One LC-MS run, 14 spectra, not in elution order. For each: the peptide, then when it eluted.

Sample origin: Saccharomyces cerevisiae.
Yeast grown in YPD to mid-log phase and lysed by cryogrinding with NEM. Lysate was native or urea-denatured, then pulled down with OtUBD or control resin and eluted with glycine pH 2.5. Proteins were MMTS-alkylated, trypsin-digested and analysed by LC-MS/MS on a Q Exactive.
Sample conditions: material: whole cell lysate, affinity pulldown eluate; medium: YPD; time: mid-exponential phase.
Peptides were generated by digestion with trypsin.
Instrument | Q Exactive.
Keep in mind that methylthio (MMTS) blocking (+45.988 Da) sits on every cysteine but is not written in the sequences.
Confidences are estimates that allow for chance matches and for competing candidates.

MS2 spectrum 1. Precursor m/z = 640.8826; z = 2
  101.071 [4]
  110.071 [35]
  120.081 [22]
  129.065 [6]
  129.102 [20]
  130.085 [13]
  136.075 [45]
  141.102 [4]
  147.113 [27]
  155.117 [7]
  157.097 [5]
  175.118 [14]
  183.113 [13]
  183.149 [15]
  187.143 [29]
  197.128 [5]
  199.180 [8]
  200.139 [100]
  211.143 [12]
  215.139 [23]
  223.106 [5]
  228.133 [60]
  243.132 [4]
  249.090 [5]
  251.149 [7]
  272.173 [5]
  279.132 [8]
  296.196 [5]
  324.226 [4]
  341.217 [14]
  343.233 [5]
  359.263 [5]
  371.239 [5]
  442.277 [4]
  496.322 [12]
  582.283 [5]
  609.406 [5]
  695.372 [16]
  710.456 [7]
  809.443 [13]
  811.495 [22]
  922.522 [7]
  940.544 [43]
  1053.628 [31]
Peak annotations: y1 147.113; y3 359.263; y4 496.322; y5 609.406; y6 710.456; y7 811.495; y8 940.544; y9 1053.628; b2 228.133; b3 341.217; y1-H2O 129.102; y1-NH3 130.085; a2 200.139; int(TI-CO) 187.143; int(TI-H2O) 197.128; int(TI) 215.139; int(IE) 243.132; int(IH) 251.149; immonium H 110.071
Top hit: NLIETTIHLVK
Conf.: very high
tR = 122.8 min

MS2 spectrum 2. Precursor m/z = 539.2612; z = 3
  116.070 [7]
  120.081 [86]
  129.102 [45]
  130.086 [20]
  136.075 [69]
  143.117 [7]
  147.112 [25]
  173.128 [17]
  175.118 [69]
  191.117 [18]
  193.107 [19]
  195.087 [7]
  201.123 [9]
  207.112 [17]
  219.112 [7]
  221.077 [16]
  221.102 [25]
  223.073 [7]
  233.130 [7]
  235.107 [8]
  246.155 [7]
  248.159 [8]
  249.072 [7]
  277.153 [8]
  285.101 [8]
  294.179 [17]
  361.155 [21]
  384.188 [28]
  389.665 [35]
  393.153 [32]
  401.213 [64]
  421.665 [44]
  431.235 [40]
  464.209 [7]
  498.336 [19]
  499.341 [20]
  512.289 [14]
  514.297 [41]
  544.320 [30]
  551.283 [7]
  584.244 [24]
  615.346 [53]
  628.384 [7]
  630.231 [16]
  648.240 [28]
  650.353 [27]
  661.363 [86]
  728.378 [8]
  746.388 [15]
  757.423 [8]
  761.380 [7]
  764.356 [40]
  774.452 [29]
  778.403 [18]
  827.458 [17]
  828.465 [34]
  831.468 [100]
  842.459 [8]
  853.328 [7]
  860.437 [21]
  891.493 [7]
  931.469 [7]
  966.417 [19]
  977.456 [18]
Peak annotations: y1 175.118; y3 401.213; y4 514.297; y5 661.363; y6 774.452; y7 831.468; b2 285.101; b5 648.240; b6++ 393.153; b7++ 421.665; y3-NH3 384.188; y6-NH3 757.423; b2-CH4SO 221.102; b5-CH4SO 584.244; b5-H2O 630.231; int(HG) 195.087; int(FS-CO) 207.112; int(FS) 235.107; immonium F 120.081
Top hit: HM[+15.9949]FSEHGLFIPER
Conf.: very high
tR = 84.2 min

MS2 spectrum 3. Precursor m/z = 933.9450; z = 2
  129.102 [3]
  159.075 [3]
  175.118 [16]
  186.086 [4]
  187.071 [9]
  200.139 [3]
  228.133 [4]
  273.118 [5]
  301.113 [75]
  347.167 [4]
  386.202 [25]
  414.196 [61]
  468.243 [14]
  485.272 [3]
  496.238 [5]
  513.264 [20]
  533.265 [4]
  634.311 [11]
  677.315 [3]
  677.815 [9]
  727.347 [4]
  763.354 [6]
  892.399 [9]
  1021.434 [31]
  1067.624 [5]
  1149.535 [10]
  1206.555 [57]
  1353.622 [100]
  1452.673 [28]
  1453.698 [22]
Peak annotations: y1 175.118; y3 347.167; y5 533.265; y6 634.311; y7 763.354; y8 892.399; y9 1021.434; y10 1149.535; y11 1206.555; y12 1353.622; y12++ 677.315; b2 187.071; b3 301.113; b4 414.196; b5 513.264; b5-NH3 496.238; a2 159.075; a3 273.118; a4 386.202; a5 485.272; int(AN) 186.086; int(NL-CO) 200.139; int(NL) 228.133; y12++ 13C 677.815
Top hit: DANLVFGKEEETSVGDR selected as M+1
Conf.: high
tR = 81.5 min

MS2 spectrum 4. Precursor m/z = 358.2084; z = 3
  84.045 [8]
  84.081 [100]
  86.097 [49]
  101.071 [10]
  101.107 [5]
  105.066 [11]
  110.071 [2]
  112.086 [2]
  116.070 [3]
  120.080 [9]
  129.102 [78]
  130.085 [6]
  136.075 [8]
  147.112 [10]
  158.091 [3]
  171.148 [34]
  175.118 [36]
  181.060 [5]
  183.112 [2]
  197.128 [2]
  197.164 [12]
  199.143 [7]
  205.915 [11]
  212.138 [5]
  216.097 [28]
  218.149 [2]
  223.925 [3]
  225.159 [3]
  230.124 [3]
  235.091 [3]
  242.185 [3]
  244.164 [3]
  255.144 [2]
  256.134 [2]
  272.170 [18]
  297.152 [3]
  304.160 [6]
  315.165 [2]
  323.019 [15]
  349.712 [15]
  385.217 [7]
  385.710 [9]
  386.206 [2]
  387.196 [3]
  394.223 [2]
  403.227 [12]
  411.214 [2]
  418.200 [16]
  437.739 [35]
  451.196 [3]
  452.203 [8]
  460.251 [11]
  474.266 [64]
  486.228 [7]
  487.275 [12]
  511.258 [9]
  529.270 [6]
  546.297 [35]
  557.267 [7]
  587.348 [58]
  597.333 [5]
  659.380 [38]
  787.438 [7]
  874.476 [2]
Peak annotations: y1 175.118; y2 304.160; y3 418.200; y4 546.297; y5 659.380; y6 787.438; y6++ 394.223; y7 874.476; y7++ 437.739; y8++ 487.275; b2 199.143; y1-NH3 158.091; y4-NH3 529.270; y6-H2O++ 385.217; y6-NH3++ 385.710; a2 171.148; int(VSQ-H2O) 297.152; int(VSQ) 315.165; immonium E-H2O 84.045; immonium K-NH3 84.081; immonium L/I 86.097; immonium Q 101.071; immonium K 101.107; immonium R-NH3 112.086
Top hit: VVSQIKNER
Conf.: very high
tR = 26.2 min

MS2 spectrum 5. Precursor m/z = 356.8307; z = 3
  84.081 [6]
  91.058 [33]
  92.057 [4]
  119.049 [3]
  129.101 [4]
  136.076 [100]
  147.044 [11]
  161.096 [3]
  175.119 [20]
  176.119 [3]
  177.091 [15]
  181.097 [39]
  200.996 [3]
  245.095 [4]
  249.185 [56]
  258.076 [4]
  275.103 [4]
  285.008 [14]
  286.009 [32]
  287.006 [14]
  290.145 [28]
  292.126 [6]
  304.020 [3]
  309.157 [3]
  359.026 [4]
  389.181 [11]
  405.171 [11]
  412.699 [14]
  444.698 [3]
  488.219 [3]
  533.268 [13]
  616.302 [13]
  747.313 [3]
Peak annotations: y1 175.119; y2 290.145; y3 405.171; y4 533.268; b2 292.126; b3 389.181; y5-CH4SO 616.302; y7-NH3++ 444.698; b2-NH3 275.103; int(PM[+15.9949]) 245.095; int(PM[+15.9949]KD) 488.219; immonium K-NH3 84.081; immonium Y 136.076
Top hit: YQPM[+15.9949]KDDR
Conf.: very high
tR = 17.1 min

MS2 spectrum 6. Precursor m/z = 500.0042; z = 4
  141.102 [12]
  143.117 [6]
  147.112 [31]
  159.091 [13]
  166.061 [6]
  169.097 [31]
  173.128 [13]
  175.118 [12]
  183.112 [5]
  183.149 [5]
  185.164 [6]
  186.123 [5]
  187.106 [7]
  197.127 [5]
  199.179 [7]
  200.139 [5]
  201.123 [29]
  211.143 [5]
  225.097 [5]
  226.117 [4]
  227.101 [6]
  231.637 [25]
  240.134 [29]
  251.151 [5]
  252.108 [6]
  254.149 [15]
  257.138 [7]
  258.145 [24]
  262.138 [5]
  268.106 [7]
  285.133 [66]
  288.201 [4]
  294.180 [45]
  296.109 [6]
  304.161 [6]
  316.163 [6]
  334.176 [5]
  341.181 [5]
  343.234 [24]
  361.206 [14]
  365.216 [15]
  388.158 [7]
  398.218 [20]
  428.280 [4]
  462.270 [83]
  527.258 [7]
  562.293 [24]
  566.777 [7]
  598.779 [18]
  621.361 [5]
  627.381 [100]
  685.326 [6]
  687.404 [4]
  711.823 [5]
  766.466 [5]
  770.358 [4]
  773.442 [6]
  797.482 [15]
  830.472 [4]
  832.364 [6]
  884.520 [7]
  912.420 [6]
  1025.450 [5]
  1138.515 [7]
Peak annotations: y1 147.112; y2 294.180; y3 365.216; y3++ 183.112; y4 462.270; y4++ 231.637; b2 285.133; b3 398.218; b4 527.258; b6 685.326; b7 832.364; b10++ 598.779; b12++ 711.823; a2 257.138; int(PAF) 316.163
Top hit: FHLESAM[+15.9949]IHNPEIPAFK
Conf.: very high
Apparently also in the isolation window: LSGIPIELR (2+, m/z 499.31): y1 175.118; b2 201.123; b3 258.145; y2 288.201; y5 627.381; y7 797.482; y8 884.520
tR = 110.7 min

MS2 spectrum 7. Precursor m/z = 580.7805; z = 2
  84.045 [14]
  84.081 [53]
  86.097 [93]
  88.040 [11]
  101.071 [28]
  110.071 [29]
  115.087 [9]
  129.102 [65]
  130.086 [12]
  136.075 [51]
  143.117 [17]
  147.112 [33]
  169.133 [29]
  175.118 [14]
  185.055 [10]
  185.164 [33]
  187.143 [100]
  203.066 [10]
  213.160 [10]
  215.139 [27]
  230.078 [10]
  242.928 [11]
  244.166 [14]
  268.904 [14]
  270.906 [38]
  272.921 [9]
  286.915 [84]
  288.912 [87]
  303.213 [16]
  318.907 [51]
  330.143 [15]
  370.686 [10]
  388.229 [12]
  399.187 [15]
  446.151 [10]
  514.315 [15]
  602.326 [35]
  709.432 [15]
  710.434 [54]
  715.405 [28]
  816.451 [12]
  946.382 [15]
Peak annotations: y1 175.118; y3 388.229; y5 602.326; y6 715.405; y7 816.451; b2 230.078; b4 446.151; a1 88.040; immonium L/I 86.097
Top hit: DNDTIVDNVR
Conf.: very high
tR = 58.7 min

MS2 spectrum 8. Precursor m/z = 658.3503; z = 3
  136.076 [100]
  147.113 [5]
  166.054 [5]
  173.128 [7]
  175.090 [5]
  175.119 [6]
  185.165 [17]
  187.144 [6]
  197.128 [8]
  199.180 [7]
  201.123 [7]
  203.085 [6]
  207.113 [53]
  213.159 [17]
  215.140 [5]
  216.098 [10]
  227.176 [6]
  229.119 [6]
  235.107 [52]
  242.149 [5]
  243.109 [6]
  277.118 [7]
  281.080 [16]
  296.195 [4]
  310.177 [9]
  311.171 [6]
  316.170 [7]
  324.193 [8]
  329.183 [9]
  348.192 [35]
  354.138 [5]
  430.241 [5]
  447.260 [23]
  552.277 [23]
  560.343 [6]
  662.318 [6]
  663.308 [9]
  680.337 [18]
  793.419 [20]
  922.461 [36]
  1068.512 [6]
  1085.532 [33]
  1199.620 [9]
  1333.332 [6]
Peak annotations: y1 147.113; y2 310.177; y4 552.277; y5 680.337; y6 793.419; y7 922.461; y8 1085.532; b2 235.107; b3 348.192; b4 447.260; b5 560.343; y5-NH3 663.308; a2 207.113; int(IS-CO) 173.128; int(LV-CO) 185.165; int(IS) 201.123; int(LV) 213.159; int(SQ) 216.098; int(QL) 242.149; int(QN) 243.109; int(ISQ-H2O) 311.171; int(ISQ) 329.183; immonium Y 136.076
Top hit: AYLVISQLYELQNQYK
Conf.: very high
tR = 154.1 min

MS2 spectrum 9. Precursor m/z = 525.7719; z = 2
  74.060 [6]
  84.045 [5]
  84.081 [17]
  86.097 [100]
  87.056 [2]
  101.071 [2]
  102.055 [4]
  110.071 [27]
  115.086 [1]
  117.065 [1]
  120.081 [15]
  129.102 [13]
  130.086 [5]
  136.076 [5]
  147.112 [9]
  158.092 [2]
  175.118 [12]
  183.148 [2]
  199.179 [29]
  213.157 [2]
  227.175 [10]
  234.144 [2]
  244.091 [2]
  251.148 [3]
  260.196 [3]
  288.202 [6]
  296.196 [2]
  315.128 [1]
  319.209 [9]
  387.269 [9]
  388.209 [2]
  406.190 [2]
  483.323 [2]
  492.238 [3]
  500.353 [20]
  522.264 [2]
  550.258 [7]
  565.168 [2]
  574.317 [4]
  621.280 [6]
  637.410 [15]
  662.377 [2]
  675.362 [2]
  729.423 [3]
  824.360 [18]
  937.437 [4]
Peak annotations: y1 147.112; y2 260.196; y5 574.317; y6 675.362; y7 824.360; y8 937.437; b2 227.175; y1-H2O 129.102; y1-NH3 130.086; a2 199.179; int(QD) 244.091; int(AQD) 315.128; immonium T 74.060; immonium Q-NH3 84.045; immonium K-NH3 84.081; immonium L/I 86.097; immonium Q 101.071
Top hit: LLCTAQDLK
Conf.: very high
tR = 95.3 min

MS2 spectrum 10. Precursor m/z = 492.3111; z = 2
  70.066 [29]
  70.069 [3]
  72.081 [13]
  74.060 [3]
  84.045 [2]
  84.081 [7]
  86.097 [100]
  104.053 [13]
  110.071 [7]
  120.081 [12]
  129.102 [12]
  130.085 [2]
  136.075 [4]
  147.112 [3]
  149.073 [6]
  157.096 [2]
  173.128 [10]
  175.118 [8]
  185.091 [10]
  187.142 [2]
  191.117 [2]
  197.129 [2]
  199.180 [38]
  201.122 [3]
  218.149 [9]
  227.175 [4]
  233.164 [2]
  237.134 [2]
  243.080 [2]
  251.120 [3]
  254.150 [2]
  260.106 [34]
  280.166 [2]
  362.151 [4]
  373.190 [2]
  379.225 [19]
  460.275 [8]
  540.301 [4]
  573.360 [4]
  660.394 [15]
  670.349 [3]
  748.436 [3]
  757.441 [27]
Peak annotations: y1 147.112; y2 218.149; y4 460.275; y5 573.360; y6 660.394; y7 757.441; y7++ 379.225; b2 227.175; y1-H2O 129.102; y1-NH3 130.085; y2-NH3 201.122; a2 199.180; int(PS-CO) 157.096; int(PS) 185.091; int(PSILE) 540.301; immonium P 70.066; immonium E-H2O 84.045; immonium K-NH3 84.081; immonium L/I 86.097
Top hit: LIPSILEAK
Conf.: very high
tR = 107.0 min

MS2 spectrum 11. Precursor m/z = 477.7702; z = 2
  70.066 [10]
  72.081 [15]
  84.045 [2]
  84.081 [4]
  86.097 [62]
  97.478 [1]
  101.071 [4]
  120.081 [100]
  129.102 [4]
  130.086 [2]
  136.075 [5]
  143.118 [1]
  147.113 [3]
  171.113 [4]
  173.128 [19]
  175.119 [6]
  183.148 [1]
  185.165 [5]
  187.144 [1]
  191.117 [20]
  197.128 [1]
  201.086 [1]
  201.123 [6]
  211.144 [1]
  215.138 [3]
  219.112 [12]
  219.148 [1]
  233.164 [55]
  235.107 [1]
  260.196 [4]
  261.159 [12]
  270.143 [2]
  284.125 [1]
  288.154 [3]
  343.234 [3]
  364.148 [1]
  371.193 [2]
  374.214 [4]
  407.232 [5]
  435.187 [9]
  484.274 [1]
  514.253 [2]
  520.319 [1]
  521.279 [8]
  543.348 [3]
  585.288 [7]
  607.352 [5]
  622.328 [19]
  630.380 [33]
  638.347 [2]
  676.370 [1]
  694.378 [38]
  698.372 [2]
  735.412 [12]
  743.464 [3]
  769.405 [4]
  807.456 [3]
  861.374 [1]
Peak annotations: y1 147.113; y2 260.196; y3 407.232; y4 520.319; y5 607.352; y6 694.378; y7 807.456; b2 261.159; y1-H2O 129.102; y1-NH3 130.086; y3-CH4SO 343.234; y5-CH4SO 543.348; y6-CH4SO 630.380; y6-H2O 676.370; y7-CH4SO 743.464; a2 233.164; int(LS-CO) 173.128; int(LS) 201.123; int(LSS-H2O) 270.143; int(LSS) 288.154; int(SSLM[+15.9949]) 435.187; immonium K-NH3 84.081; immonium L/I 86.097; immonium F 120.081
Top hit: FLSSLM[+15.9949]LK
Conf.: very high
tR = 99.9 min

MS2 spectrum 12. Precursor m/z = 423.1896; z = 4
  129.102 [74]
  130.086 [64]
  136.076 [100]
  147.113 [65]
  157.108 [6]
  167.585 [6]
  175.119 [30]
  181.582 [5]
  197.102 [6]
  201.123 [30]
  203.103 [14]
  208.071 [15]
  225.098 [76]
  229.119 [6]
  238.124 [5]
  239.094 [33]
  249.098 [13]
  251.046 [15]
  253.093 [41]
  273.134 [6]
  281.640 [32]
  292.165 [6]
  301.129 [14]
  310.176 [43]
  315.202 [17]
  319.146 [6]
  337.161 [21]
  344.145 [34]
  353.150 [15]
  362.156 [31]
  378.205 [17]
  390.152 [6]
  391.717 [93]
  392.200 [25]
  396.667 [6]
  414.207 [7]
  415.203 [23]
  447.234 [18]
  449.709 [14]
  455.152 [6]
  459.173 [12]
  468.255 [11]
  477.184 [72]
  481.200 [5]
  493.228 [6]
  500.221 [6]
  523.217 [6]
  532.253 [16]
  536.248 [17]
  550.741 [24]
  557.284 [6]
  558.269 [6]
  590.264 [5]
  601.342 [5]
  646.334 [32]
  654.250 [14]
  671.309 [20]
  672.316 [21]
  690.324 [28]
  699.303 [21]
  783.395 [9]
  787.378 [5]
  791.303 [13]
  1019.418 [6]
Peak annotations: y1 147.113; y2 310.176; y3 447.234; y5 646.334; y6 783.395; y6++ 392.200; y7++ 449.709; y8++ 493.228; y9++ 550.741; b2 225.098; b3 362.156; b3++ 181.582; b4 477.184; b4++ 239.094; b5 590.264; b6++ 353.150; b7++ 396.667; y1-H2O 129.102; y1-NH3 130.086; y2-H2O 292.165; y4-H2O 557.284; y4-NH3 558.269; b3-H2O 344.145; b4-H2O 459.173; a2 197.102; int(DI-CO) 201.123; int(DI) 229.119; int(HD) 253.093; int(HY-CO) 273.134; int(HY) 301.129; int(HAQ) 337.161; int(HHD) 390.152; int(DSDH) 455.152; immonium Y 136.076
Top hit: SHHDIDSDHAQHYK
Conf.: very high
tR = 20.4 min

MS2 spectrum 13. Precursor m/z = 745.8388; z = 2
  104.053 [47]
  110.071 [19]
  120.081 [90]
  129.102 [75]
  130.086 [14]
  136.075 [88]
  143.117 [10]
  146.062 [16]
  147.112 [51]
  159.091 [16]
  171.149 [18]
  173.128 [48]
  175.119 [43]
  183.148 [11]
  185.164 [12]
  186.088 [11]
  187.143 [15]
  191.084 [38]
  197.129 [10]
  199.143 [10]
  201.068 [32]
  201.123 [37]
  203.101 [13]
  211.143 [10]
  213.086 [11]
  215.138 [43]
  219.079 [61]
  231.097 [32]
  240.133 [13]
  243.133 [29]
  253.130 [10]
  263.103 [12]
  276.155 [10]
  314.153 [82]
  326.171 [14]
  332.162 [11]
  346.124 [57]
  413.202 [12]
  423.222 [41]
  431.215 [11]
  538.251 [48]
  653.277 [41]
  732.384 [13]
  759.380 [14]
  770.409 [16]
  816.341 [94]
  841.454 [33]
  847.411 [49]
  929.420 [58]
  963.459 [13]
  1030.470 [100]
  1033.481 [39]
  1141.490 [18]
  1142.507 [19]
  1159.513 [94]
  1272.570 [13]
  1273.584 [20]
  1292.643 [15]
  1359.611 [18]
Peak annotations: y1 147.112; y2 276.155; y3 423.222; y4 538.251; y5 653.277; y6 816.341; y7 929.420; y8 1030.470; y9 1159.513; b2 219.079; b3 332.162; y1-H2O 129.102; y1-NH3 130.086; y9-H2O 1141.490; b2-H2O 201.068; b3-H2O 314.153; a2 191.084; int(SI-CO) 173.128; int(TL-CO) 187.143; int(TL-H2O) 197.129; int(SI) 201.123; int(ET-CO) 203.101; int(ET-H2O) 213.086; int(TL) 215.138; int(ET) 231.097; int(IE) 243.133; int(DF) 263.103; int(SIET) 431.215; immonium M 104.053; immonium F 120.081; immonium Y 136.075
Top hit: MSIETLYDDFEK
Conf.: very high
tR = 147.1 min

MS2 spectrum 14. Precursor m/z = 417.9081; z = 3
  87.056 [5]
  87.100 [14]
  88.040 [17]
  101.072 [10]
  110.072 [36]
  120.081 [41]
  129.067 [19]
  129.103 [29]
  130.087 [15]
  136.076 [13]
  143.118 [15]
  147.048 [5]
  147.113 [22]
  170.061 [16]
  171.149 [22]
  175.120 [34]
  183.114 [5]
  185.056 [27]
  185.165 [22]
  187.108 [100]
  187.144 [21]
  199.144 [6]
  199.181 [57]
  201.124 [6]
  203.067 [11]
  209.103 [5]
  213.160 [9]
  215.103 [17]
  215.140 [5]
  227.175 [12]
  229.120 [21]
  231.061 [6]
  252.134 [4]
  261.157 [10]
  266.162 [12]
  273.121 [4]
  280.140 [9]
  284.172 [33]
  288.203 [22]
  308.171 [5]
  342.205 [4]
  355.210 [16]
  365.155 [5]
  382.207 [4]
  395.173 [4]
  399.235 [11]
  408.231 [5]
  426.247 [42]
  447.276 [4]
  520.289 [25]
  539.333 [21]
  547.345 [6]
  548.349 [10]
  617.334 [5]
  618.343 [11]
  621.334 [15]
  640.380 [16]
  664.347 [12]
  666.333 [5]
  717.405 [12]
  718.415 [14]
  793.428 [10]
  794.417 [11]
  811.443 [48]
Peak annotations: y1 147.113; y2 284.172; y3 355.210; y4 426.247; y5 539.333; y6 640.380; y8 811.443; b2 227.175; b3 342.205; y1-H2O 129.103; y1-NH3 130.087; y2-H2O 266.162; y8-H2O 793.428; y8-NH3 794.417; a2 199.181; int(GNT) 273.121; int(AAH) 280.140; immonium N 87.056; immonium D 88.040; immonium H 110.072
Top hit: ILDVGNTLAAHK
Conf.: very high
tR = 75.6 min